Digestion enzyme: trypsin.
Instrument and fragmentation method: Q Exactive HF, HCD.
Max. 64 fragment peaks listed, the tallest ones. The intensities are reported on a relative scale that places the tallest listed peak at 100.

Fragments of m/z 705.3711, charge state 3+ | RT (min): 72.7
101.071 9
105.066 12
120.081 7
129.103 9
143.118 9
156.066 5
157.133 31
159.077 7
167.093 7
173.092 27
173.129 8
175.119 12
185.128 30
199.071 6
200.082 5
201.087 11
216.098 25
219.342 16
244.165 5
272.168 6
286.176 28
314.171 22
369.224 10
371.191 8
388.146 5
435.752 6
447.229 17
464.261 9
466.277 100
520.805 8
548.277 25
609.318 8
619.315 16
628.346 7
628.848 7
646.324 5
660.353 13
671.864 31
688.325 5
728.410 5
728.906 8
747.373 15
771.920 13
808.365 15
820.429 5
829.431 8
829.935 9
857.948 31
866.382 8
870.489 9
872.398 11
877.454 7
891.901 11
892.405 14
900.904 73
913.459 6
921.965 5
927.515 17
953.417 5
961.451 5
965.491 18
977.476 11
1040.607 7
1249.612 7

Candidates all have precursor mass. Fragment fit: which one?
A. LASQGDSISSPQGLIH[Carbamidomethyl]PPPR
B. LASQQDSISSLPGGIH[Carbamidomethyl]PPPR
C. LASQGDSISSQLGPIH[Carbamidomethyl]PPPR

Candidate C: LASQGDSISSQLGPIH[Carbamidomethyl]PPPR. The counts of b and y ions that match are 14 for A, 9 for B and 20 for C.

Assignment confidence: 90%
Peaks accounted for:
imm. Q	101.071
a2	157.133
internal AS	159.077
y1	175.119
b2	185.128
internal SQ	216.098
a3	244.165
y2	272.168
y3	369.224
internal SQGD	388.146
y7²⁺	435.752
y8²⁺	464.261
y4	466.277
y9²⁺	520.805
y11²⁺	628.346
y11²⁺+i	628.848
y5	660.353
y12²⁺	671.864
y13²⁺	728.410
y13²⁺+i	728.906
y14²⁺	771.920
y15-H2O²⁺	820.429
y15²⁺	829.431
y15²⁺+i	829.935
y16²⁺	857.948
y7	870.489
b18-NH3²⁺	913.459
b18²⁺	921.965
y8	927.515
y18²⁺	965.491
y9	1040.607